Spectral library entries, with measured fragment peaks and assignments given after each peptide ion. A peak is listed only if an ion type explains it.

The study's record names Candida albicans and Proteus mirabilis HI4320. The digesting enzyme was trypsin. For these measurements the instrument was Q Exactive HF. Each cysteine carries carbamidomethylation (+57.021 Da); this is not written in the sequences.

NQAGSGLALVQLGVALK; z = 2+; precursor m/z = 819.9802
129.102	224	y(1)-H2O
130.086	197	y(1)-NH3
147.113	193	y(1)
215.114	101	a(2)
226.082	639	b(2)-NH3
243.109	999	b(2)
260.197	170	y(2)
297.119	157	b(3)-NH3
314.145	357	b(3)
331.234	255	y(3)
354.141	154	b(4)-NH3
487.325	436	y(5)
600.408	247	y(6)
711.445	216	y(7)-NH3
728.466	253	y(7)
827.532	276	y(8)
940.614	227	y(9)
1011.648	191	y(10)
1181.765	99	y(12)
1325.810	234	y(14)
1396.846	94	y(15)
ID confidence: 0.99